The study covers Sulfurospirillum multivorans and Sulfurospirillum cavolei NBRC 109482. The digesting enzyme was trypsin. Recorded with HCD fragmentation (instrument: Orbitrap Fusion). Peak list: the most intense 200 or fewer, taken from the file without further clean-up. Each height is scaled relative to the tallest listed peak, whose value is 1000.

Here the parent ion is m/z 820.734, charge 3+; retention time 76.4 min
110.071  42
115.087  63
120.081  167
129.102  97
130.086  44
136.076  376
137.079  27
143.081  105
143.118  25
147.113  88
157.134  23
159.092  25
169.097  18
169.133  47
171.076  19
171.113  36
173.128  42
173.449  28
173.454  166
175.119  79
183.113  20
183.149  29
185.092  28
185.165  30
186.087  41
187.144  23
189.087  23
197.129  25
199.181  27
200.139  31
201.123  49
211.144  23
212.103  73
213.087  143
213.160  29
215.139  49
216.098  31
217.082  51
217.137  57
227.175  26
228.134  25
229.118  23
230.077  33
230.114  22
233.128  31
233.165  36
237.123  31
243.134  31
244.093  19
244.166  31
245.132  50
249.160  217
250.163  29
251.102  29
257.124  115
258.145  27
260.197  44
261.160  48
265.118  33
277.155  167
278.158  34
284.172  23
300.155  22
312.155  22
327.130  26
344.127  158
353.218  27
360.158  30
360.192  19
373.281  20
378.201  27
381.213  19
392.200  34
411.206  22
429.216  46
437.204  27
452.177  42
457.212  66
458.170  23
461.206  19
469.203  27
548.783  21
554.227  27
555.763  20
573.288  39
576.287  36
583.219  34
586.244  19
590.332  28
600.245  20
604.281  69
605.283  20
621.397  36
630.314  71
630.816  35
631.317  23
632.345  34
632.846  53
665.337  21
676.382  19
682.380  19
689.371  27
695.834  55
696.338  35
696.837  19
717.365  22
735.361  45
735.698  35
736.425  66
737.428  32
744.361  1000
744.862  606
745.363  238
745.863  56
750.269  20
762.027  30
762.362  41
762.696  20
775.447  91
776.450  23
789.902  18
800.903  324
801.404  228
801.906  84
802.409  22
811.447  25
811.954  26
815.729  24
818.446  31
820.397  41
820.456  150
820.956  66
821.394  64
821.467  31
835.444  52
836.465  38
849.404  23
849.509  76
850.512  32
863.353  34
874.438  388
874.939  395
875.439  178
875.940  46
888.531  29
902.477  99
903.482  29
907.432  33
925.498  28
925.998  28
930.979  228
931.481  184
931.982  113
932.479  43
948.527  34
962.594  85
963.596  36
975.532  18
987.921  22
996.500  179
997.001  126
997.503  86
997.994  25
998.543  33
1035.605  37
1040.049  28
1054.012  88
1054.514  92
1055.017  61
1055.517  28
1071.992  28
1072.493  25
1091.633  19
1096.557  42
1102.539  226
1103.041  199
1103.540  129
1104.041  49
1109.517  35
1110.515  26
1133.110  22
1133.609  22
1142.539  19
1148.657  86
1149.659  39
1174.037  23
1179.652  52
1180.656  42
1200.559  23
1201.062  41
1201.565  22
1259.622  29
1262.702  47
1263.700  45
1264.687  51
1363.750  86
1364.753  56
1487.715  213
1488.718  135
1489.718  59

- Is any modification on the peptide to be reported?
  Yes, the following: carbamidomethylation on H13.

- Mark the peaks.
  175.12 -> y1 +R, 676.38 -> y6, 902.48 -> y8 +PE, 1096.56 -> y9 +H[Carbamidomethyl], 548.78 -> y9++, 1259.62 -> y10 +Y, 630.31 -> y10++, 695.83 -> y11++ +M, 1487.72 -> y12 +P, 744.36 -> y12++, 800.90 -> y13++ +L, 874.44 -> y14++ +F, 930.98 -> y15++ +L, 996.50 -> y16++ +M, 1054.01 -> y17++ +D, 1102.54 -> y18++ +P, 143.08 -> b2 +AA, 257.12 -> b3 +N, 469.20 -> b5 +PD, 600.25 -> b6 +M, 735.36 -> y12-H2O++, 452.18 -> b5-NH3, 583.22 -> b6-NH3, 115.09 -> a2, 183.15 -> int(LP-CO), 185.09 -> int(PD-CO), 186.09 -> int(AN), 201.12 -> int(EV-CO), 211.14 -> int(LP), 212.10 -> int(NP), 213.09 -> int(PD), 217.14 -> int(ML-CO), 229.12 -> int(EV), 233.17 -> int(LF-CO), 245.13 -> int(ML), 261.16 -> int(LF), 327.13 -> int(NPD), 344.13 -> int(PDM), 360.16 -> int(DML), 392.20 -> int(MLF), 457.21 -> int(PDML), 458.17 -> int(NPDM), 586.24 -> int(PMYH[Carbamidomethyl]), 604.28 -> int(PDMLF), 717.37 -> int(PDMLFL), 110.07 -> immonium H, 120.08 -> immonium F, 136.08 -> immonium Y, 137.08 -> immonium Y iso1, 605.28 -> int(PDMLF) iso1, 630.82 -> y10++ iso1, 631.32 -> y10++ iso2, 696.34 -> y11++ iso1, 696.84 -> y11++ iso2, 744.86 -> y12++ iso1, 745.36 -> y12++ iso2, 745.86 -> y12++ iso3, 801.40 -> y13++ iso1, 801.91 -> y13++ iso2, 802.41 -> y13++ iso3, 874.94 -> y14++ iso1, 875.44 -> y14++ iso2, 875.94 -> y14++ iso3, 903.48 -> y8 iso1, 931.48 -> y15++ iso1, 931.98 -> y15++ iso2, 932.48 -> y15++ iso3, 997.00 -> y16++ iso1, 997.50 -> y16++ iso2, 1054.51 -> y17++ iso1, 1055.02 -> y17++ iso2, 1055.52 -> y17++ iso3, 1103.04 -> y18++ iso1, 1103.54 -> y18++ iso2, 1104.04 -> y18++ iso3, 1488.72 -> y12 iso1, 1489.72 -> y12 iso2

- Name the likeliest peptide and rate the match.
  AANPDMLFLPMYH[Carbamidomethyl]PEVSMIAR
Match probability: 90%